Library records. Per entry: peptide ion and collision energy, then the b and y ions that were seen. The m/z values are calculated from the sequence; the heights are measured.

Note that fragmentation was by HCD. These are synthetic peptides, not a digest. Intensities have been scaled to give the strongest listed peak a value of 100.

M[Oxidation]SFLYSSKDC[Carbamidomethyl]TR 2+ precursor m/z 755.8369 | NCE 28
175.119 ... 7 (y1); 235.075 ... 48 (b2);
276.167 ... 3 (y2); 382.143 ... 63 (b3);
427.195 ... 3 (y7 2+); 436.197 ... 25 (y3);
495.227 ... 22 (b4); 508.727 ... 10 (y8 2+);
551.224 ... 17 (y4); 565.269 ... 12 (y9 2+);
638.803 ... 32 (y10 2+); 658.291 ... 8 (b5);
679.319 ... 13 (y5); 682.319 ... 12 (y11 2+);
766.351 ... 32 (y6); 853.383 ... 90 (y7);
1016.447 ... 100 (y8); 1075.476 ... 7 (b9);
1129.531 ... 43 (y9); 1276.599 ... 13 (y10);
1363.631 ... 7 (y11)

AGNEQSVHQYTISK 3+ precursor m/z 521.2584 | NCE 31
129.066 ... 53 (b2); 147.113 ... 29 (y1);
234.145 ... 87 (y2); 243.109 ... 18 (b3);
347.229 ... 20 (y3); 372.151 ... 17 (b4);
438.732 ... 52 (y7 2+); 448.277 ... 20 (y4);
488.267 ... 18 (y8 2+); 500.210 ... 1 (b5);
531.783 ... 61 (y9 2+); 595.812 ... 29 (y10 2+);
611.340 ... 33 (y5); 660.333 ... 47 (y11 2+);
717.355 ... 58 (y12 2+); 739.398 ... 39 (y6);
745.865 ... 100 (y13 2+); 823.369 ... 3 (b8);
876.457 ... 56 (y7); 975.526 ... 12 (y8);
1062.558 ... 25 (y9); 1114.491 ... 1 (b10);
1190.616 ... 5 (y10); 1319.659 ... 1 (y11)

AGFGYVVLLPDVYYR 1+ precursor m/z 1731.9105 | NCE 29
175.119 ... 7 (y1); 338.182 ... 3 (y2);
501.246 ... 7 (y3); 595.287 ... 5 (b6);
600.314 ... 100 (y4); 694.356 ... 7 (b7);
807.440 ... 12 (b8); 812.394 ... 12 (y6);
920.524 ... 12 (b9); 925.478 ... 4 (y7);
1038.562 ... 4 (y8); 1137.630 ... 2 (y9)